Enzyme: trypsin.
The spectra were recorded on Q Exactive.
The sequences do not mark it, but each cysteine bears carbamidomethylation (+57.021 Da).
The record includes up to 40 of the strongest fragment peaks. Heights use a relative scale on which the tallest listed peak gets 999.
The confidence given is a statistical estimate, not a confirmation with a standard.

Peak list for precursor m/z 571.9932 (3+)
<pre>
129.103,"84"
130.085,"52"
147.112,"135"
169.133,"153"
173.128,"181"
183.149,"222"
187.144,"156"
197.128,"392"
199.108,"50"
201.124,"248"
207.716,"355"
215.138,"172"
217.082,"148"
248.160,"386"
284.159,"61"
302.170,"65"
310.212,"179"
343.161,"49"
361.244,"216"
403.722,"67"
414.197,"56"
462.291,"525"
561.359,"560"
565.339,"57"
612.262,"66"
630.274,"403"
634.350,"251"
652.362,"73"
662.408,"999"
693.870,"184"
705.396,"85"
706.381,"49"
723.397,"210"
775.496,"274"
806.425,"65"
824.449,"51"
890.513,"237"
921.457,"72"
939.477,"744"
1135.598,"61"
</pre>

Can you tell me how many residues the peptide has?
The peptide has 17 residues.

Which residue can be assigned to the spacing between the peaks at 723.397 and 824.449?
The interval measures 101.052 and matches threonine (T), residue mass 101.048.

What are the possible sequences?
1. VPIPTGSATDLTVTLTK [90%]
2. PVIPTGSATDLTVTLTK [5%]
The order of two neighbouring residues is in doubt.

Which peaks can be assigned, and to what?
129.103 = y1-H2O, 130.085 = y1-NH3, 147.112 = y1, 169.133 = a2, 173.128 = int. TV-CO, 187.144 = int. LT-CO, 197.128 = b2, 199.108 = int. PT, 201.124 = int. TV, 215.138 = int. LT, 217.082 = int. TD, 248.160 = y2, 284.159 = int. TVT-H2O, 302.170 = int. TVT, 310.212 = b3, 343.161 = int. PTGS, 361.244 = y3, 414.197 = int. PTGSA, 462.291 = y4, 561.359 = y5, 565.339 = b6, 634.350 = b7-H2O, 652.362 = b7, 662.408 = y6, 693.870 = y14-H2O++, 705.396 = b8-H2O, 723.397 = b8, 775.496 = y7, 824.449 = b9, 890.513 = y8, 921.457 = b10-H2O, 939.477 = b10, 1135.598 = b12-H2O

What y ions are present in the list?
y1, y2, y3, y4, y5, y6, y7 and y8.

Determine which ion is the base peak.
The peak at m/z 662.408 belongs to y6, i.e. the last 6 residues (TVTLTK), charge 1+.